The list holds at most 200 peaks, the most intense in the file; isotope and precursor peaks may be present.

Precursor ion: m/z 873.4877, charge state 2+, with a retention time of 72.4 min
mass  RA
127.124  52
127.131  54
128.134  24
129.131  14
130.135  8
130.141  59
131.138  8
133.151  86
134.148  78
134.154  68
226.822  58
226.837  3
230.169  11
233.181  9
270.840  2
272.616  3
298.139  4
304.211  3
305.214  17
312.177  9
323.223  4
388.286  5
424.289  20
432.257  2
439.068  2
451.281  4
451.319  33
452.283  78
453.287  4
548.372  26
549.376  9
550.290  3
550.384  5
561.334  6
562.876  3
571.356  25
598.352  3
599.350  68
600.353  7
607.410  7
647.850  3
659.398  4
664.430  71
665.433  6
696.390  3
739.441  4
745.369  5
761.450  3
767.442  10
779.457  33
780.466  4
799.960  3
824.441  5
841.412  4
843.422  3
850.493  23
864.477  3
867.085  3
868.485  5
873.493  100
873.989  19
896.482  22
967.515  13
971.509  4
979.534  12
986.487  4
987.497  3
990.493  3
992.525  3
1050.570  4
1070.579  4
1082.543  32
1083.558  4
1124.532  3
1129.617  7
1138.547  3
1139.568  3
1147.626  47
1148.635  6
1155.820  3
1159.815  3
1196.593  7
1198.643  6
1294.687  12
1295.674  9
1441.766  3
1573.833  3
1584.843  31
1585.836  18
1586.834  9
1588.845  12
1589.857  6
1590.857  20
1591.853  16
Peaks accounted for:
- y1, 451.319
- y3, 607.410
- y4, 664.430
- y5, 779.457
- y6, 850.493
- y7, 979.534
- y8, 1050.570
- y9, 1147.626
- y10, 1294.687
- y10++, 647.850
- b1, 452.283
- b2, 599.350
- b4, 767.442
- b5, 896.482
- b6, 967.515
- b7, 1082.543
- b8, 1139.568
- b9, 1196.593
- y9-H2O, 1129.617
- a1, 424.289
- a2, 571.356
- a4, 739.441
- a5, 868.485
- p-H2O++, 864.477
- p++, 873.493
- internal PAE, 298.139
- tag ion, 305.214
- tag reporter, 127.124
- tag reporter, 127.131
- tag reporter, 128.134
- tag reporter, 129.131
- tag reporter, 130.135
- tag reporter, 130.141
- tag reporter, 131.138
- tag reporter, 133.151
- tag reporter, 134.148
- tag reporter, 134.154
- b1 M+1, 453.287
- b2 M+1, 600.353
- y4 M+1, 665.433
- y5 M+1, 780.466
- p++ M+1, 873.989
- y9 M+1, 1148.635
Best candidate: [TMTpro]-FFPAEAN[Deamidated]GGVK[TMTpro]
Confidence: 99%
Also possible: n/a
Modifications: a TMTpro tag on the N-terminus, deamidation on N7 and a TMTpro tag on K11
Elemental formula: C69[13C]14H126N14[15N]4O22
Monoisotopic mass: 1744.9645 Da
Matched intensity: 76%
Backbone bonds with an ion: 10 of 10
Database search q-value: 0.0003
Neutral mass: 1744.961 Da
Order not fixed by the main ion series: none

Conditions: The digesting enzyme was trypsin. These spectra were measured on Orbitrap Fusion Lumos.